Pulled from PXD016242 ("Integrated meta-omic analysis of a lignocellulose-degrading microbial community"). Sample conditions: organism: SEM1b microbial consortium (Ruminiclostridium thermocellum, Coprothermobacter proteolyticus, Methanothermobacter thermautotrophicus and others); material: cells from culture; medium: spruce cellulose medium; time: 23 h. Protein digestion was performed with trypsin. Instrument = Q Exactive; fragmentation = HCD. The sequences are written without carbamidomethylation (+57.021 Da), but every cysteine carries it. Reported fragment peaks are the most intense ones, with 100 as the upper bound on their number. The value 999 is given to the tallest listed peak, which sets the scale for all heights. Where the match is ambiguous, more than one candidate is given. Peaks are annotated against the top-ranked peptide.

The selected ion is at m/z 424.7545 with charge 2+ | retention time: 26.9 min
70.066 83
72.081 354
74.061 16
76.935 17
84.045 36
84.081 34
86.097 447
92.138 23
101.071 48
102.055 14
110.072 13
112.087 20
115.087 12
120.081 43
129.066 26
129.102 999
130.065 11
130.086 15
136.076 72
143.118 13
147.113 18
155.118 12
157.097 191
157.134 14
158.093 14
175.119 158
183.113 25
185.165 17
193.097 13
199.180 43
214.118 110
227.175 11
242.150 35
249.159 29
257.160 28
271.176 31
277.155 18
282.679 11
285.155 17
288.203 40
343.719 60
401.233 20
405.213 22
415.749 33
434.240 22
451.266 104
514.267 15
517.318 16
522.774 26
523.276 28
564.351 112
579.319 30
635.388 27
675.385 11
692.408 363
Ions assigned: 175.119 (y1) | 288.203 (y2) | 451.266 (y3) | 564.351 (y4) | 282.679 (y4 2+) | 635.388 (y5) | 692.408 (y6) | 157.097 (b2) | 214.118 (b3) | 285.155 (b4) | 158.093 (y1-NH3) | 271.176 (y2-NH3) | 434.240 (y3-NH3) | 675.385 (y6-NH3) | 129.102 (a2) | 257.160 (a4) | 415.749 (precursor-H2O 2+) | 101.071 (internal-GA-CO) | 129.066 (internal-GA) | 242.150 (internal-GAL) | 249.159 (internal-LY-CO) | 277.155 (internal-LY) | 405.213 (internal-GALY) | 72.081 (imm. V) | 86.097 (imm. L/I) | 112.087 (imm. R-NH3) | 136.076 (imm. Y)
Potential peptides: {"GVGALYIR": 0.99}
Modifications: none
Error: +3.4 ppm
Intensity explained: 83%
Bond coverage: 6 of 7
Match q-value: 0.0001
Observed mass: 847.494 Da